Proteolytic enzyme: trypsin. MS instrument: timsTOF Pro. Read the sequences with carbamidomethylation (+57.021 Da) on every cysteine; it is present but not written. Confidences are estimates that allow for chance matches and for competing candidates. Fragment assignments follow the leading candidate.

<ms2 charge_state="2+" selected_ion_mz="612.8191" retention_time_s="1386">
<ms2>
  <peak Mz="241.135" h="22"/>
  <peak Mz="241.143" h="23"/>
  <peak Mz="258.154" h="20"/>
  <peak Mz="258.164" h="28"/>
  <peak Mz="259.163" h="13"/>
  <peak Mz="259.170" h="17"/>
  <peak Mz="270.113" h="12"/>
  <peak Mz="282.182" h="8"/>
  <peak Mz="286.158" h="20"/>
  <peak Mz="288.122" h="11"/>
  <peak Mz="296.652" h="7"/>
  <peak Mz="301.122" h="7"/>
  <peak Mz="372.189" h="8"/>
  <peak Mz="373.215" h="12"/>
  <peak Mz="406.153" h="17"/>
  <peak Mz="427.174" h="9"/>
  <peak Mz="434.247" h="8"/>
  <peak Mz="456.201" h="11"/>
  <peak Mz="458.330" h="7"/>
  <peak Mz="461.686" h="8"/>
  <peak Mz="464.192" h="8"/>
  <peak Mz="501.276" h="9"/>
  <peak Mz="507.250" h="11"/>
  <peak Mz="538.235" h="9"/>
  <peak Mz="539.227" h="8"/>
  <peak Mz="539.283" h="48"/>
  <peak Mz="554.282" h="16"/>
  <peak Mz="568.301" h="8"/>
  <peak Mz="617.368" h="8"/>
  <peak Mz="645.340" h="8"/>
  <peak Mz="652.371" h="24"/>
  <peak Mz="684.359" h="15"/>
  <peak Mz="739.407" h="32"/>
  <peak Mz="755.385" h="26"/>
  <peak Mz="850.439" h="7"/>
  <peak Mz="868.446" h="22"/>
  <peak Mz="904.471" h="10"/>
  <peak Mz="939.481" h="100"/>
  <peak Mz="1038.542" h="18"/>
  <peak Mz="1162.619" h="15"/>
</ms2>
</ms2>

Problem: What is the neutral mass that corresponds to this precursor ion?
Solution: It is 1223.624 Da, since (m/z − 1.00728) × 2 gives that value.

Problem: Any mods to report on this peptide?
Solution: Negative.

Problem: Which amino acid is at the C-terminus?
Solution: The residue is lysine (K).

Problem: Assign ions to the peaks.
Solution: y5 539.283; y6 652.371; y7 739.407; y8 868.446; y9 939.481; y10 1038.542; b2 286.158; y4-H2O 434.247; y8-H2O 850.439; b7-H2O 755.385; a2 258.164; int. AES 288.122

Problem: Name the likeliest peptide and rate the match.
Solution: WVAESISFTGK [99%]